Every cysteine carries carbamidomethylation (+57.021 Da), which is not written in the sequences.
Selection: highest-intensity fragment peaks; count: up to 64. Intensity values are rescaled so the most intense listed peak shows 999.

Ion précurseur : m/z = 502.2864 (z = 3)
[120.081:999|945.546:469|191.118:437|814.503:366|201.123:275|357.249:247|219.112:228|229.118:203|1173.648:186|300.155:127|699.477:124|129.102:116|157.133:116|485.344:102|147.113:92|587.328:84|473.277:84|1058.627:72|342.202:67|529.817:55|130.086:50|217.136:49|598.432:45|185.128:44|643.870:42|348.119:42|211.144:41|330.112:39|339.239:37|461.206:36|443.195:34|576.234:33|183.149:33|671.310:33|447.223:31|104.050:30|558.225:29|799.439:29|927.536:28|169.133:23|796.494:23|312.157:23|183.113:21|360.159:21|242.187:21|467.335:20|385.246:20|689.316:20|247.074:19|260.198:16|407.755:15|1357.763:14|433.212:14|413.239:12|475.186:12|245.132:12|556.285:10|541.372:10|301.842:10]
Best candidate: FAIDIMDTIKPIK (near certain, 99%)
Chemical formula: C70H117N15O19S; Theoretical neutral mass: 1503.8371 Da; Explained intensity: 94%; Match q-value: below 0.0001; Protein match: ribonuclease Z (SMACR_05302, A0A8S9A0I5); Protein's organism: Sordaria macrospora; Measured neutral mass: 1503.837 Da; Stretches of unproven order: none
Identified fragments:
[120.081:999 immonium F|945.546:469 y8+|191.118:437 a2+|814.503:366 y7+|201.123:275 internal ID-CO|357.249:247 y3+|219.112:228 b2+|229.118:203 internal ID|1173.648:186 y10+|300.155:127 internal AID|699.477:124 y6+|129.102:116 y1-H2O+|157.133:116 internal AI-CO|485.344:102 y4+|147.113:92 y1+|587.328:84 y10++|473.277:84 y8++|1058.627:72 y9+|342.202:67 internal IDI|529.817:55 y9++|130.086:50 y1-NH3+|217.136:49 internal IM-CO|598.432:45 y5+|185.128:44 internal AI|643.870:42 y11++|348.119:42 internal MDT|211.144:41 internal PI|330.112:39 internal MDT-H2O|339.239:37 y3-H2O+|461.206:36 internal IMDT|443.195:34 n/a|576.234:33 n/a|183.149:33 internal PI-CO|671.310:33 n/a|447.223:31 b4+|104.050:30 n/a|558.225:29 n/a|799.439:29 n/a|927.536:28 y8-H2O+|169.133:23 n/a|796.494:23 y7-H2O+|312.157:23 n/a|183.113:21 n/a|360.159:21 internal DIM|242.187:21 y2-H2O+|467.335:20 y4-H2O+|385.246:20 n/a|689.316:20 n/a|247.074:19 internal MD|260.198:16 y2+|407.755:15 y7++|1357.763:14 y12+|433.212:14 n/a|413.239:12 internal AIDI|475.186:12 internal DIMD|245.132:12 internal IM|556.285:10 n/a|541.372:10 n/a|301.842:10 n/a]

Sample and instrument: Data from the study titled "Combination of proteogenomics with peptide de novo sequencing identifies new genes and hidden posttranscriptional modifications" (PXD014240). Sampled organism(s): Sordaria macrospora. The sample: strain: R19027 (wild type); genotype: wild type; genome: PRJNA391581; material: mycelium; time: 7 days; medium: BMM liquid medium; method: trypsin digestion, pH 8. The digest was prepared with trypsin.